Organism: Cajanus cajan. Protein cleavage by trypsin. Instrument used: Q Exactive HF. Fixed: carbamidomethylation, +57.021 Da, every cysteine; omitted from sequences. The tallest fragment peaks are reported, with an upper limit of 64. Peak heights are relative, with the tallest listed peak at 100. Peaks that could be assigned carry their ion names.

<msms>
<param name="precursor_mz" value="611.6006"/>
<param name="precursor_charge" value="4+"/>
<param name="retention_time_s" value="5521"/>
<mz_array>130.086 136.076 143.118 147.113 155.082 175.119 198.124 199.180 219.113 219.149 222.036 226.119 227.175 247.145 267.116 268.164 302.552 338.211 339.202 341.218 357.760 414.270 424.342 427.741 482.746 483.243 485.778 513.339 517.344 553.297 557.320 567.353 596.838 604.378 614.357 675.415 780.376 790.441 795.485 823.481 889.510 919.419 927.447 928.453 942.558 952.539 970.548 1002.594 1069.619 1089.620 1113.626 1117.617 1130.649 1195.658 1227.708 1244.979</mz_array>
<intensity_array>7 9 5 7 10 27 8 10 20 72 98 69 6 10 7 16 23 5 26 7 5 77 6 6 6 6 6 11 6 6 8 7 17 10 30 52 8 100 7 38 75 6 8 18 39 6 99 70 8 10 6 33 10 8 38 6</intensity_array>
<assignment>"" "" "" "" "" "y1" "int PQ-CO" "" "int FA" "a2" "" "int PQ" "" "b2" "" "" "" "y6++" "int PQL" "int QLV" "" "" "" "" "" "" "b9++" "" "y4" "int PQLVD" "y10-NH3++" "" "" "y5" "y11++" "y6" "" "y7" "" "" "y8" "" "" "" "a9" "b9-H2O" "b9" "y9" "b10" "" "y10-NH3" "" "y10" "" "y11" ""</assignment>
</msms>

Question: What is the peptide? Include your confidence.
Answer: VFANLRPATVFPQLVDASTLKR
Assignment confidence: secure, 99%

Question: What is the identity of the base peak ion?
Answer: The annotation at m/z 790.441 is y7, which stands for the last 7 residues (DASTLKR), charge 1+.

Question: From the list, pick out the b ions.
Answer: b2, b9 and b10.

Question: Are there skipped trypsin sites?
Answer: Yes, 1: after K21.